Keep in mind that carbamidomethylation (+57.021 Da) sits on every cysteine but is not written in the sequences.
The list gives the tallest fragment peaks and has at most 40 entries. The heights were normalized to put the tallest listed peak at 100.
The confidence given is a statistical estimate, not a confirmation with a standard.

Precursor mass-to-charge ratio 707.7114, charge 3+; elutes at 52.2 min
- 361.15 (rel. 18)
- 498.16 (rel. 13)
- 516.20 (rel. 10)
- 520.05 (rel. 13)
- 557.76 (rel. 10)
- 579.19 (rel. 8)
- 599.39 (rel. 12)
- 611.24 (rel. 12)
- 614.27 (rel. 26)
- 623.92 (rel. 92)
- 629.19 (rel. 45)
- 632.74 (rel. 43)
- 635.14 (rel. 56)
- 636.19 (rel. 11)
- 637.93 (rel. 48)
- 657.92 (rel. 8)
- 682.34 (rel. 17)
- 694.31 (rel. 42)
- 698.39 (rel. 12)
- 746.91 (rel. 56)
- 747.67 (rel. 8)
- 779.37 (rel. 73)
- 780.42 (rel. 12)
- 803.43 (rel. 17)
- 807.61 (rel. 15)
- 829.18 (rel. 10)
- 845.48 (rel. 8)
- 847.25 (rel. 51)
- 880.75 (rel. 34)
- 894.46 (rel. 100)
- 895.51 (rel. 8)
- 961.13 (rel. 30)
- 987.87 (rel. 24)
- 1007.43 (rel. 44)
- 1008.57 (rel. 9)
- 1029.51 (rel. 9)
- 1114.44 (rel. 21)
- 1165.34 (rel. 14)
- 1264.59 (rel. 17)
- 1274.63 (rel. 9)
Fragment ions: 894.46: y8; 746.91: y14++; 847.25: b8; 637.93: y12++; 629.19: b6; 1007.43: y9; 694.31: y6; 880.75: b17++; 961.13: y18++; 614.27: b12++; 987.87: b19++; 1114.44: b11; 361.15: y3; 803.43: y15++; 682.34: b7-H2O; 498.16: b5-H2O; 611.24: b6-H2O; 557.76: b11++; 516.20: b5; 1008.57: y9 13C; 1274.63: y12; 845.48: b16++; 579.19: y5; 657.92: b13++; 895.51: y8 13C
Proposed sequence: SISDLIAM(+15.99)PGLISLDFADVK (prob. 99%)
Mods: oxidation on M8
Chemical formula: C95H157N21O31S
Share of listed intensity explained: 63%
Bond coverage: 12 of 19
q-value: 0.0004
Taxon: Acetobacterium wieringae

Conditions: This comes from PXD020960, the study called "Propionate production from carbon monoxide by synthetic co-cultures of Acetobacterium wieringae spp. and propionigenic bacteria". The study's record names Acetobacterium wieringae and Anaerotignum neopropionicum DSM 3847. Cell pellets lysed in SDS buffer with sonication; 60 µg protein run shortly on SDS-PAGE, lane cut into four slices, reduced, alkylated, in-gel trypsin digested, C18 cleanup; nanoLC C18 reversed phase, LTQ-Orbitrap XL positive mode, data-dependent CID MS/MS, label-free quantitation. Proteins were cut into peptides with trypsin. Fragmentation = CID. Fragment tolerance: 0.5 m/z.